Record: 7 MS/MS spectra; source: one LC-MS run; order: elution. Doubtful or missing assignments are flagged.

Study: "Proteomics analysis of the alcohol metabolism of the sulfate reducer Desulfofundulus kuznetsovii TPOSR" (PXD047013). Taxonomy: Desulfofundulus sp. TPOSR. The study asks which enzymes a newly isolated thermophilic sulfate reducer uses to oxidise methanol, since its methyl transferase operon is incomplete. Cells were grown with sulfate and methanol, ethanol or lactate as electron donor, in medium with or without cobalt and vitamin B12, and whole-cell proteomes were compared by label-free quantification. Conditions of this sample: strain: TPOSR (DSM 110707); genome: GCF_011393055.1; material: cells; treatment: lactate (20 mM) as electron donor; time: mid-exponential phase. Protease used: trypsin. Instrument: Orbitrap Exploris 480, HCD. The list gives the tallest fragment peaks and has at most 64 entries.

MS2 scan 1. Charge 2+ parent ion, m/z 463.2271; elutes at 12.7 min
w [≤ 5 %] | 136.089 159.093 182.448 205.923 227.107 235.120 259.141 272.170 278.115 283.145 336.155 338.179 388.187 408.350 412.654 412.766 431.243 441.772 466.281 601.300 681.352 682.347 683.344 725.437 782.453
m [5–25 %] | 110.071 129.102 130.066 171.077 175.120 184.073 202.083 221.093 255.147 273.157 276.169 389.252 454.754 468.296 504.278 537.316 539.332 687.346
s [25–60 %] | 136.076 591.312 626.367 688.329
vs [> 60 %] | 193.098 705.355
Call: GYNSDLTR
Probability: 0.99
Modified residues: none | Molecular formula: C38H60N12O15 | Calculated mass: 924.4301 Da | Precursor error: +10.3 ppm | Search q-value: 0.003 | Protein: Xaa-Pro aminopeptidase (SAMN02745219_01744, A0A1M6GIC1) | Protein positions: 223-230 | Peptide ends: one end was not made by the enzyme | Order not shown by the fragments: G1-Y2
Annotation: 175.120 = y1 | 276.169 = y2 | 389.252 = y3 | 504.278 = y4 | 591.312 = y5 | 705.355 = y6 | 221.093 = b2 | 259.141 = y2-NH3 | 687.346 = y6-H2O | 688.329 = y6-NH3 | 193.098 = a2 | 184.073 = internal-NS-H2O | 202.083 = internal-NS | 278.115 = internal-YN | 136.076 = imm(Y)

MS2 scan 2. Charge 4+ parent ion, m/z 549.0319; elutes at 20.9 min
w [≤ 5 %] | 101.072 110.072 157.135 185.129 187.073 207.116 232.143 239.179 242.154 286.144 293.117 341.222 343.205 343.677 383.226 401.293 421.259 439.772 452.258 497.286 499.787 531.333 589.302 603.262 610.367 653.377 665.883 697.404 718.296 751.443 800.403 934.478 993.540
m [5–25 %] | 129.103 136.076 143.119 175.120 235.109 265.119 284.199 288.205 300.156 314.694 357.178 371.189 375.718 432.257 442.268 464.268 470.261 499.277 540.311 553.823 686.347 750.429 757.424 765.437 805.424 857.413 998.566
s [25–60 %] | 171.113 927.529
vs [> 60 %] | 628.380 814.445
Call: HSYTNDQQILDLPHKDLR
Probability: 0.75
Other possibilities: HSYTNDQQILDLHPKDLR (confidence 0.10)
Annotation (best match): 175.120 = y1 | 288.205 = y2 | 531.333 = y4 | 765.437 = y6 | 383.226 = y6 2+ | 439.772 = y7 2+ | 993.540 = y8 | 497.286 = y8 2+ | 553.823 = y9 2+ | 610.367 = y10 2+ | 603.262 = b5 | 718.296 = b6 | 665.883 = y11-NH3 2+ | 101.072 = imm(Q) | 110.072 = imm(H) | 136.076 = imm(Y)

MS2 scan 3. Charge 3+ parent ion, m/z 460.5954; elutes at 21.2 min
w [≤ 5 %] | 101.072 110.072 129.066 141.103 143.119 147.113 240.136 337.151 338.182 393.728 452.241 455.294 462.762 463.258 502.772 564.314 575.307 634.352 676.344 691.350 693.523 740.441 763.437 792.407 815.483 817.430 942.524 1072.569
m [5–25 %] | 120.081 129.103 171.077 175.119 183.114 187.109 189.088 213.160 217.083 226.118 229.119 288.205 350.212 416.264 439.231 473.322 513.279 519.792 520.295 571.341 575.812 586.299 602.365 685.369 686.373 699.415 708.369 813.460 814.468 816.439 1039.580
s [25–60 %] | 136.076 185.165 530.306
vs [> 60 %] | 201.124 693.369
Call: IVEPQKVFYTR
Probability: 0.95
Modified residues: none | Molecular formula: C65H102N16O17 | Calculated mass: 1378.7609 Da | Precursor error: +2.5 ppm | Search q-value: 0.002 | Protein: NADH-quinone oxidoreductase subunit NuoF (nuoF, A0A6N7IMZ9) | Protein positions: 112-122 | Peptide ends: one end was not made by the enzyme | Order not shown by the fragments: I1-V2, P4-Q5, Y9-T10
Annotation: 175.119 = y1 | 439.231 = y3 | 586.299 = y4 | 685.369 = y5 | 813.460 = y6 | 519.792 = y8 2+ | 213.160 = b2 | 575.307 = y9-H2O 2+ | 462.762 = b8-NH3 2+ | 185.165 = a2 | 101.072 = imm(Q) | 120.081 = imm(F) | 136.076 = imm(Y)

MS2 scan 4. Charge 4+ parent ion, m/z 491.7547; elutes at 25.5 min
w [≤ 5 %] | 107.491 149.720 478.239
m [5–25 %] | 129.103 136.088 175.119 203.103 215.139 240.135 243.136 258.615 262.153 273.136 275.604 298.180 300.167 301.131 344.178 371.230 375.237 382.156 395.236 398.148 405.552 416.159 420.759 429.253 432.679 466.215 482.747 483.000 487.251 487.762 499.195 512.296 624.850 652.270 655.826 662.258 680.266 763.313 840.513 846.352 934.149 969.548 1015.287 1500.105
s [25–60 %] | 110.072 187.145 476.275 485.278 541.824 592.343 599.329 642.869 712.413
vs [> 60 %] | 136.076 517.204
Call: HYDTYTTIEKISHLSR
Probability: 0.99
Modified residues: none | Molecular formula: C87H134N24O28 | Calculated mass: 1962.9799 Da | Precursor error: +5.0 ppm | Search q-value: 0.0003 | Protein: DRTGG domain-containing protein (SAMN02745219_01242, A0A1M6EMC6) | Protein positions: 303-318 | Peptide ends: one end was not made by the enzyme | Order not shown by the fragments: H1-Y2
Annotation: 175.119 = y1 | 262.153 = y2 | 375.237 = y3 | 512.296 = y4 | 599.329 = y5 | 300.167 = y5 2+ | 712.413 = y6 | 840.513 = y7 | 420.759 = y7 2+ | 969.548 = y8 | 485.278 = y8 2+ | 541.824 = y9 2+ | 592.343 = y10 2+ | 395.236 = y10 3+ | 642.869 = y11 2+ | 301.131 = b2 | 416.159 = b3 | 517.204 = b4 | 680.266 = b5 | 476.275 = y8-H2O 2+ | 398.148 = b3-H2O | 499.195 = b4-H2O | 662.258 = b5-H2O | 763.313 = b6-H2O | 382.156 = b6-H2O 2+ | 432.679 = b7-H2O 2+ | 273.136 = a2 | 487.251 = precursor-H2O 4+ | 187.145 = internal-TI-CO | 203.103 = internal-TT | 215.139 = internal-TI | 243.136 = internal-IE | 371.230 = internal-IEK | 110.072 = imm(H) | 136.076 = imm(Y)

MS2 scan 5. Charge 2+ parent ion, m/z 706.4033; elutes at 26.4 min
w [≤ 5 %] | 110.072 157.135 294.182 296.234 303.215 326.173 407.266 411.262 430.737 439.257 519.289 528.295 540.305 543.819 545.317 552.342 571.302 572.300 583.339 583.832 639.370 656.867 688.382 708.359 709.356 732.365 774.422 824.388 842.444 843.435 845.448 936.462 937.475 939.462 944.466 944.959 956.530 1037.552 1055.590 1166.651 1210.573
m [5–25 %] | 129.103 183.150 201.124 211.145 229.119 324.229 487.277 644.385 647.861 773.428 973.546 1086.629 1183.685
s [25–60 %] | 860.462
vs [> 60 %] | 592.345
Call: VEPLISEVNQRK
Probability: 0.99
Modified residues: none | Molecular formula: C61H106N18O20 | Calculated mass: 1410.7831 Da | Precursor error: +6.3 ppm | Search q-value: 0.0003 | Protein: Heterodisulfide reductase subunit A (SAMN02745219_00975, A0A1M6DMM5) | Protein positions: 590-601 | Peptide ends: one end was not made by the enzyme | Order not shown by the fragments: N9-Q10, R11-K12
Annotation: 303.215 = y2 | 545.317 = y4 | 644.385 = y5 | 773.428 = y6 | 860.462 = y7 | 430.737 = y7 2+ | 973.546 = y8 | 487.277 = y8 2+ | 1086.629 = y9 | 543.819 = y9 2+ | 1183.685 = y10 | 592.345 = y10 2+ | 656.867 = y11 2+ | 229.119 = b2 | 326.173 = b3 | 439.257 = b4 | 552.342 = b5 | 639.370 = b6 | 129.103 = y1-H2O | 528.295 = y4-NH3 | 842.444 = y7-H2O | 843.435 = y7-NH3 | 1166.651 = y10-NH3 | 583.339 = y10-H2O 2+ | 583.832 = y10-NH3 2+ | 647.861 = y11-H2O 2+ | 201.124 = a2 | 411.262 = a4 | 183.150 = internal-PL-CO | 211.145 = internal-PL | 324.229 = internal-PLI | 540.305 = internal-PLISE

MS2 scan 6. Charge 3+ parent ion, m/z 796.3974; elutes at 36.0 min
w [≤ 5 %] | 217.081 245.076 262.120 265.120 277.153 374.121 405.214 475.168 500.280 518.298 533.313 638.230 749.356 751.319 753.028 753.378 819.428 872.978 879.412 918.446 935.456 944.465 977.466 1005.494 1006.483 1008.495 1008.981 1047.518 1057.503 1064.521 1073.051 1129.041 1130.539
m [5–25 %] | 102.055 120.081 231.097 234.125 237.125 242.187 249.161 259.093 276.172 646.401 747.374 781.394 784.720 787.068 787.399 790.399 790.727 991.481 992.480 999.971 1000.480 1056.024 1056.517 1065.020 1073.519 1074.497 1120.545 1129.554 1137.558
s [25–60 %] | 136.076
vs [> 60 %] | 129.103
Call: not identified

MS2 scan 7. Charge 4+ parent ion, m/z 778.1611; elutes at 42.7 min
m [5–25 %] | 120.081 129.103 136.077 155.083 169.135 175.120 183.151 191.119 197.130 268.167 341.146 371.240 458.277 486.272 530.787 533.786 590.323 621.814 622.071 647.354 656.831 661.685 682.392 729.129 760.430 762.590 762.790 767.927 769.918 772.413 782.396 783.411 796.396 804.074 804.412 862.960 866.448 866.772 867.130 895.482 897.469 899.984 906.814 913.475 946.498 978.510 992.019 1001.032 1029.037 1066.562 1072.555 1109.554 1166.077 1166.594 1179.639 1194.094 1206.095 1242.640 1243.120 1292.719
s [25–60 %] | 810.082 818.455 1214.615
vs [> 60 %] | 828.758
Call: AFGPLPVPDTNW(ox)YTSNFFRLEAVAKPR
Probability: 0.40
Other possibilities: none of these (confidence 0.60)
Annotation: 175.120 = y1 | 767.927 = y13 2+ | 818.455 = y14 2+ | 899.984 = y15 2+ | 1001.032 = y16 2+ | 1166.077 = y19 2+ | 1214.615 = y20 2+ | 810.082 = y20 3+ | 486.272 = b5 | 682.392 = b7 | 1109.554 = b11 | 992.019 = y16-H2O 2+ | 1206.095 = y20-NH3 2+ | 191.119 = a2 | 458.277 = a5 | 268.167 = internal-GPL | 120.081 = imm(F) | 136.077 = imm(Y)